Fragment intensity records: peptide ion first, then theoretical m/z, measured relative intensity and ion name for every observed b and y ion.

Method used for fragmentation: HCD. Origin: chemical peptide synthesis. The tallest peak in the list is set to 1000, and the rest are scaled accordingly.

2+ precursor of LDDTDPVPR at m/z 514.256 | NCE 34
175.119 99 [y1]
229.118 157 [b2]
234.650 13 [y4++]
272.172 143 [y2]
344.145 69 [b3]
371.240 19 [y3]
445.193 14 [b4]
468.293 1000 [y4]
560.220 13 [b5]
583.320 66 [y5]
684.367 118 [y6]
799.394 247 [y7]
914.421 236 [y8]

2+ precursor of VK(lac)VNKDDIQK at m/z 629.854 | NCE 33
147.113 559 [y1]
275.171 219 [y2]
300.192 986 [b2]
388.255 249 [y3]
399.260 149 [b3]
480.261 117 [y8++]
503.282 128 [y4]
580.320 552 [y9++]
746.404 358 [y6]
860.447 405 [y7]
871.452 270 [b7]
959.516 1000 [y8]
984.536 336 [b8]

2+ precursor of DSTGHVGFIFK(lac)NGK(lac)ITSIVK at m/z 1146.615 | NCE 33
147.113 226 [y1]
246.181 258 [y2]
446.297 162 [y4]
498.194 1000 [b5]
547.345 226 [y5]
597.263 505 [b6]
654.284 241 [b7]
660.429 84 [y6]
801.353 264 [b8]
816.904 133 [b14++]
914.437 333 [b9]
917.567 152 [y8]
1031.609 187 [y9]
1061.505 235 [b10]
1261.621 195 [b11]
1375.664 135 [b12]
1378.794 238 [y11]
1432.686 108 [b13]
1491.878 152 [y12]
1695.968 325 [y14]

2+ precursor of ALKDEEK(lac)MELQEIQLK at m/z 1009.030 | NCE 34
147.113 703 [y1]
185.128 256 [b2]
260.197 762 [y2]
313.223 106 [b3]
388.255 896 [y3]
428.250 854 [b4]
501.340 918 [y4]
557.293 500 [b5]
573.771 137 [b9++]
630.382 508 [y5]
686.336 447 [b6]
694.342 75 [b11++]
758.441 441 [y6]
758.864 119 [b12++]
815.406 88 [b13++]
871.525 568 [y7]
886.452 604 [b7]
916.969 376 [y14++]
1000.567 630 [y8]
1017.492 414 [b8]
1131.608 1000 [y9]
1146.535 497 [b9]
1259.619 343 [b10]
1331.724 589 [y10]
1387.677 151 [b11]
1460.766 317 [y11]
1516.720 306 [b12]
1589.809 266 [y12]
1629.804 109 [b13]
1704.836 547 [y13]
1832.931 85 [y14]

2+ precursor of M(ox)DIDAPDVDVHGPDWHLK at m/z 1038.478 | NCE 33
147.113 149 [y1]
263.070 692 [b2]
376.154 176 [b3]
491.181 341 [b4]
583.335 305 [y4]
757.873 281 [y13++]
795.415 219 [y6]
852.436 637 [y7]
989.495 345 [y8]
1514.739 1000 [y13]

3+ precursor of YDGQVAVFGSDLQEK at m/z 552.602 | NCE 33
147.113 110 [y1]
276.155 132 [y2]
279.098 141 [b2]
336.119 49 [b3]
360.182 28 [y6++]
404.214 149 [y3]
462.227 22 [y8++]
464.178 275 [b4]
517.298 265 [y4]
563.246 228 [b5]
632.325 160 [y5]
634.283 258 [b6]
719.357 279 [y6]
733.352 95 [b7]
776.378 1000 [y7]
923.447 621 [y8]
1022.515 119 [y9]
1093.552 27 [y10]

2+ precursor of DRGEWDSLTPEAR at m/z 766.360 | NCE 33
175.119 531 [y1]
246.156 1000 [y2]
272.135 130 [b2]
458.199 158 [b4]
472.251 303 [y4]
573.299 126 [y5]
579.265 36 [b10++]
644.279 150 [b5]
686.383 86 [y6]
708.847 972 [y12++]
759.306 820 [b6]
773.415 854 [y7]
846.338 57 [b7]
888.442 177 [y8]
959.422 132 [b8]
1060.469 284 [b9]
1074.521 232 [y9]
1203.564 56 [y10]
1260.585 258 [y11]
1286.565 456 [b11]
1357.602 86 [b12]

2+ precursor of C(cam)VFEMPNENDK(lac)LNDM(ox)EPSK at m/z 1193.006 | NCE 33
234.145 299 [y2]
331.198 1000 [y3]
607.276 308 [y5]
722.303 174 [y6]
836.345 442 [y7]
859.880 282 [y14++]
949.430 612 [y8]
1264.573 266 [y10]
1378.615 322 [y11]
1718.754 673 [y14]

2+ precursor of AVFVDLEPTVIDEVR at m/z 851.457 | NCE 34
171.113 332 [b2]
175.119 275 [y1]
274.187 188 [y2]
318.181 517 [b3]
403.230 241 [y3]
417.250 31 [b4]
464.759 62 [y8++]
518.257 87 [y4]
631.341 89 [y5]
730.409 44 [y6]
831.457 33 [y7]
928.510 1000 [y8]
1057.552 402 [y9]
1170.636 234 [y10]
1285.663 659 [y11]
1384.732 139 [y12]
1531.800 39 [y13]

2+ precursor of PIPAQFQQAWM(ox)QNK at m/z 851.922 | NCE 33
147.113 790 [y1]
211.144 713 [b2]
261.156 387 [y2]
389.214 255 [y3]
536.250 545 [y4]
722.329 502 [y5]
746.854 1000 [y12++]
793.366 585 [y6]
921.425 485 [y7]
1049.483 309 [y8]
1196.552 727 [y9]
1492.700 407 [y12]

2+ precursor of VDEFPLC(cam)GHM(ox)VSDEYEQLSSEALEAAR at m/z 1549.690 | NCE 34
175.119 818 [y1]
215.103 272 [b2]
246.156 295 [y2]
317.193 494 [y3]
344.145 578 [b3]
491.214 310 [b4]
559.320 312 [y5]
630.357 448 [y6]
933.464 1000 [y9]
1046.548 415 [y10]
1174.606 380 [y11]
1595.755 665 [y14]
1710.782 390 [y15]
1797.814 368 [y16]

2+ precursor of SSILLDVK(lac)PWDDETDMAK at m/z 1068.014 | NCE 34
147.113 267 [y1]
218.150 145 [y2]
288.155 484 [b3]
401.239 197 [b4]
464.217 147 [y4]
924.362 258 [y8]
1207.494 1000 [y10]
1407.610 244 [y11]